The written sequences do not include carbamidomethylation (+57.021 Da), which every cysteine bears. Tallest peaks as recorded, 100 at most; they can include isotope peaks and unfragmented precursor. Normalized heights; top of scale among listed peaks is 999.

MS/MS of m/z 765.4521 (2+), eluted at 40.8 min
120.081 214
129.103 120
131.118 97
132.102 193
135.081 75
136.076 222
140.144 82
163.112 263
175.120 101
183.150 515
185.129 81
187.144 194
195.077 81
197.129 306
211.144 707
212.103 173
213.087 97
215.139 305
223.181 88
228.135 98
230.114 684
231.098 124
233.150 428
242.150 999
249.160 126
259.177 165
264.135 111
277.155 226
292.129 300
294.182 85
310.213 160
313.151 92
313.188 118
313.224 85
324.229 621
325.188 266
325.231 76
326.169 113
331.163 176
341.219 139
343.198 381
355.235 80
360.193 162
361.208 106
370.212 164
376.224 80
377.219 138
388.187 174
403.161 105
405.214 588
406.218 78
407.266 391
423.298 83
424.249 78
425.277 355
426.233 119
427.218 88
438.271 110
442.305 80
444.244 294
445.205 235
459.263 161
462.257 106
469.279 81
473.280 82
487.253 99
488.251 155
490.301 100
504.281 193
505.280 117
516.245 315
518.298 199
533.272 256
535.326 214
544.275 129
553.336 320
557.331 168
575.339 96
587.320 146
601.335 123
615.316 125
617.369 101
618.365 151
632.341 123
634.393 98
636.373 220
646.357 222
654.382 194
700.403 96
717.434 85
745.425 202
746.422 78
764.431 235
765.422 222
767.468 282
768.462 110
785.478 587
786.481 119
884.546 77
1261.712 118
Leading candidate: GALQYLVPILTQTL (prob. 99%)
Mass error: +2.1 ppm | Share of listed intensity explained: 48% | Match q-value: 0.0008 | Specificity: one end was not made by the enzyme
Peaks accounted for: b3 at 242.15, int PIL at 324.23, int LQY at 405.21, y7 at 785.48, y2 at 233.15, y3-H2O at 343.20, int PILT at 425.28, int PILTQ at 553.34, b5-NH3 at 516.25, y2-H2O at 215.14, y4-H2O at 444.24, y7-H2O at 767.47, b5 at 533.27, Imm-Y at 136.08, b6 at 646.36, b7 at 745.43, int LQYL at 518.30, int PILTQT at 654.38, int QYLV at 504.28, y1 at 132.10, int TQT at 331.16, y5-H2O at 557.33, b4 at 370.21, int LVP at 310.21, a6 at 618.37, y7 M+1 at 786.48, int ALQ at 313.19, a5 at 505.28, y4 at 462.26, y3 at 361.21, y5 at 575.34, int TQT-H2O at 313.15, a7 at 717.43, int LVPI at 423.30, int YLVP at 473.28, int YLV at 376.22, int LQY M+1 at 406.22, b7 M+1 at 746.42, y8 at 884.55, int PIL M+1 at 325.23

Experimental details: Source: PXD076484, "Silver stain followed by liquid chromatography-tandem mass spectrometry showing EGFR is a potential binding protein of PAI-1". Source species: Homo sapiens. The sample: strain: Panc-1; material: pancreatic ductal adenocarcinoma cells; treatment: pull-down with bait Flag-PAI-1; extract: anti-Flag immunoprecipitate. Peptides were generated by digestion with trypsin. Fragmentation was carried out by HCD, with Q Exactive Plus as the instrument.